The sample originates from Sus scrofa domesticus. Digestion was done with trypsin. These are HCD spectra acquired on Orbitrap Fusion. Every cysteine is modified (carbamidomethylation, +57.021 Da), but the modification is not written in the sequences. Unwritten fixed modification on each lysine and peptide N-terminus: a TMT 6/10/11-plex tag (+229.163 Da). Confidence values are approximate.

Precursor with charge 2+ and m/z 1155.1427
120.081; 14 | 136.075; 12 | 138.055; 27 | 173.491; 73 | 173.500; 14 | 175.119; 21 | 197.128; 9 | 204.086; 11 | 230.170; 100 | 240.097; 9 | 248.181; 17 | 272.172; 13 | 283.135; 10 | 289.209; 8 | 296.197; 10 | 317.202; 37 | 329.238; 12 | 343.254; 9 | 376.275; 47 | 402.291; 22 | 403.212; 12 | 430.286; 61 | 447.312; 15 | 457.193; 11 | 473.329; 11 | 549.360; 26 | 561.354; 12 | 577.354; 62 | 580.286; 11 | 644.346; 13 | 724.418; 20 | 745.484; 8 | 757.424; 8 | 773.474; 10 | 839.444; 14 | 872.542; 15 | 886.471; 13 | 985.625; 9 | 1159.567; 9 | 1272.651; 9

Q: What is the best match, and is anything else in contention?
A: SLFPVVLEQLDDYNAK - 0.99

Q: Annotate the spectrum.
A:
m/z 230.170: cleaved tag
m/z 577.354: b3
m/z 430.286: b2
m/z 376.275: y1
m/z 317.202: b1
m/z 549.360: a3
m/z 402.291: a2
m/z 724.418: y4
m/z 447.312: y2
m/z 872.542: b6
m/z 839.444: y5
m/z 120.081: imm F
m/z 136.075: imm Y
m/z 561.354: y3
m/z 773.474: b5
m/z 296.197: int(PVV)
m/z 985.625: b7
m/z 197.128: int(PV)
m/z 289.209: a1
m/z 745.484: a5

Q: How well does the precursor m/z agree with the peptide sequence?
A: Theoretical m/z 1155.1433; mass error -0.5 ppm.